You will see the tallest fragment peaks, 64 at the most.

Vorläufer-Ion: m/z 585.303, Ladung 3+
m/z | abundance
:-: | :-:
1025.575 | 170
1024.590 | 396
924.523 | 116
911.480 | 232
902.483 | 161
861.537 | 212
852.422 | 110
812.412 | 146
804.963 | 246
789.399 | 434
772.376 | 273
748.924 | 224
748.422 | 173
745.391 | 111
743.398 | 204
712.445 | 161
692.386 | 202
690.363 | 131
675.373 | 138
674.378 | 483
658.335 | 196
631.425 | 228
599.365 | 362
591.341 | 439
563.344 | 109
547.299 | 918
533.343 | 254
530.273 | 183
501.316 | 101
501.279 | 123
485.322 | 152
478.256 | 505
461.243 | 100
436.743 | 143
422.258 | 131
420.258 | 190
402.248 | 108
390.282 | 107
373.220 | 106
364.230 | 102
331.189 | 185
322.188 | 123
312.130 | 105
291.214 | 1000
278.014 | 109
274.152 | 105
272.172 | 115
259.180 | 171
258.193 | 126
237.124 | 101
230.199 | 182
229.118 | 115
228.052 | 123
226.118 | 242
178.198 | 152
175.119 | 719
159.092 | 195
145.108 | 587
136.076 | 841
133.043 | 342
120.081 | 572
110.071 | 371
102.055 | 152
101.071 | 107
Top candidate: (itraq4)-WFLTC(cam)INQPQFR
Estimated confidence: firm
Share of listed intensity explained: 44% | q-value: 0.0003 | Source protein: Elongation factor 1-gamma (Eef1g, Q9D8N0) | Residues: 190-201 | Observed mass: 1752.887 Da | Order not shown by the fragments: N7-Q8, P9-Q10
Labelled peaks: 547.299 y4, 175.119 y1, 145.108 tag ion, 120.081 F immonium, 478.256 b2, 674.378 b4-H2O, 591.341 b3, 789.399 y6, 133.043 C(cam) immonium, 772.376 y6-NH3, 692.386 b4, 658.335 y5-NH3, 159.092 W immonium, 331.189 b1, 530.273 y4-NH3, 902.483 y7, 322.188 y2, 852.422 b5, 563.344 a3, 101.071 Q immonium, 274.152 y4^2

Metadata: Sample from Mus musculus. Sample details: material: sperm; itraq mix: Cmtm4 knockout and wild type. The sample was digested using trypsin. Source instrument: Q Exactive.